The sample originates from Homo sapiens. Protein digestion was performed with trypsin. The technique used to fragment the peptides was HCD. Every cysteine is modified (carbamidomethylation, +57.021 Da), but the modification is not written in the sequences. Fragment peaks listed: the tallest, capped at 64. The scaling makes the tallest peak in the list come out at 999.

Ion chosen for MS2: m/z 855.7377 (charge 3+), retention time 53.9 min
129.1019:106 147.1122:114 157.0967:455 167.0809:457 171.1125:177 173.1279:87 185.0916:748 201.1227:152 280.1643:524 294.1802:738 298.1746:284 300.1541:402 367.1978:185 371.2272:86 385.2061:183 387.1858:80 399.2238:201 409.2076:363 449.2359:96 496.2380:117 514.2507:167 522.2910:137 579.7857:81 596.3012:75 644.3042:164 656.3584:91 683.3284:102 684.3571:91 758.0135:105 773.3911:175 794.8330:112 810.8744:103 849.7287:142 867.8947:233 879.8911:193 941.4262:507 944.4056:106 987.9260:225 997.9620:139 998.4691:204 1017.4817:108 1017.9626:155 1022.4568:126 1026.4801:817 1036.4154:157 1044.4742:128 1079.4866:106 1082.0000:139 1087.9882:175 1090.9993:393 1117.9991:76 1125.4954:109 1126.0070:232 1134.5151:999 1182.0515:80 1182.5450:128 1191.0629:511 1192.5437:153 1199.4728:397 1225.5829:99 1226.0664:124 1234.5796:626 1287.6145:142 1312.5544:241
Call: PSLSEGLFNAFDENRDNHIDFK (99%)
Mods: none
Intensity explained: 81%
Backbone bonds with an ion: 16 of 21
Protein: Ubiquitin carboxyl-terminal hydrolase 32 (USP32, Q8NFA0)
Taxon: Homo sapiens
Measured neutral mass: 2564.191 Da
Order not fixed by the main ion series: A10-D12, N14-D16, N17-H18
Ion assignments:
129.10 → y1-H2O
147.11 → y1
157.10 → a2
167.08 → b2-H2O
171.11 → int GL
173.13 → int SL-CO
185.09 → b2
201.12 → int SL
280.16 → b3-H2O
294.18 → y2
298.17 → b3
300.15 → int EGL
367.20 → b4-H2O
385.21 → b4
387.19 → int LSEG
409.21 → y3
496.24 → b5-H2O
514.25 → b5
522.29 → y4
579.79 → y9(2+)
644.30 → y10(2+)
656.36 → a7
684.36 → b7
773.39 → y6
810.87 → y13(2+)
849.73 → parent-H2O(3+)
867.89 → y14(2+)
941.43 → y15(2+)
997.96 → y16(2+)
998.47 → y16(2+) 13C
1017.48 → y17-H2O(2+)
1017.96 → y17-NH3(2+)
1022.46 → b18(2+)
1026.48 → y17(2+)
1082.00 → y18-H2O(2+)
1091.00 → y18(2+)
1126.01 → y19-NH3(2+)
1134.52 → y19(2+)
1182.05 → y20-H2O(2+)
1182.55 → y20-NH3(2+)
1191.06 → y20(2+)
1225.58 → y21-H2O(2+)
1226.07 → y21-NH3(2+)
1234.58 → y21(2+)
1287.61 → y10